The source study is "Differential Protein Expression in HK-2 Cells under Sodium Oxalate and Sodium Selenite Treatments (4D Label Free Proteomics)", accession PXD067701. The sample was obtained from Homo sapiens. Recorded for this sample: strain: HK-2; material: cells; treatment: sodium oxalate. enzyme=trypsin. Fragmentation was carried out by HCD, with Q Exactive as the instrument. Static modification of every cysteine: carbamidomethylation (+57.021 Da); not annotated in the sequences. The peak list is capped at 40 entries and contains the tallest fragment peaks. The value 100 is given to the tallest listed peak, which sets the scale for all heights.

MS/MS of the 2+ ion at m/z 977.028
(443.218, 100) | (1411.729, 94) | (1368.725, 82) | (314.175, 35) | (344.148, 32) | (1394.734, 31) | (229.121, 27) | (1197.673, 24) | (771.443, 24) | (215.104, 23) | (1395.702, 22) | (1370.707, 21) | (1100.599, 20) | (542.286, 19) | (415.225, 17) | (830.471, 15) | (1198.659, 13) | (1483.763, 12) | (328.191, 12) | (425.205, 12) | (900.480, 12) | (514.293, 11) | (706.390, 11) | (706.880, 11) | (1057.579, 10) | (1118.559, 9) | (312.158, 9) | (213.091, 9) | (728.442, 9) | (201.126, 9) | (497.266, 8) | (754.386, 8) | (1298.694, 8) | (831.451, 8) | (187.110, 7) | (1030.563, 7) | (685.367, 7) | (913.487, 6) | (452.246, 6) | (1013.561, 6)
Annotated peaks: 187.110 [a2+], 201.126 [int. SL], 215.104 [b2+], 229.121 [int. VE], 312.158 [int. VPD], 314.175 [b3+], 328.191 [int. VEV], 344.148 [int. DVE], 425.205 [b4-H2O+], 443.218 [b4+], 514.293 [a5+], 542.286 [b5+], 706.390 [y13++], 771.443 [y7+], 900.480 [y8+], 1013.561 [y9+], 1100.599 [y10+], 1394.734 [y13-NH3+], 1411.729 [y13+]
Candidates, best first:
1) VDVEVPDVSLEGPEGK(carb)LK	30%
2) VDVEVPDVSLEGPEGKLK(carb)	5%
The site of the modification is ambiguous.